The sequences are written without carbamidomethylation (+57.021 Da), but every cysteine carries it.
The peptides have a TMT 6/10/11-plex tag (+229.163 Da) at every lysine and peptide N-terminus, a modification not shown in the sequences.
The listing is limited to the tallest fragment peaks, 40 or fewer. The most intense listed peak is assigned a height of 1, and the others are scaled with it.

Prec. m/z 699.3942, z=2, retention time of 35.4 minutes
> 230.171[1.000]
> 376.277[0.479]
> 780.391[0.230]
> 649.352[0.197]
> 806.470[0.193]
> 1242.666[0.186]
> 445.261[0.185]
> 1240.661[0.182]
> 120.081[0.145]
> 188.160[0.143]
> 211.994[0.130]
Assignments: y1 (376.28), y5 (806.47), b2 (445.26), b4 (649.35), b5 (780.39), imm(F) (120.08), whole tag (230.17)
Proposed peptide: SQFGMIEK
Reliability: 99%
Other candidates: none
Modified residues: only the fixed ones
Share of listed intensity explained: 79%
Backbone bonds with an ion: 5 of 7
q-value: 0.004
Specificity: one end was not made by the enzyme

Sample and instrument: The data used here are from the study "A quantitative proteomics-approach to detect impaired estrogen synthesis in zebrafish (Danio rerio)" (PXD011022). Source species: Danio rerio. Experimental condition: material: liver; time: 21 days exposure. Digestion of the proteins employed trypsin. Spectrometer: Q Exactive.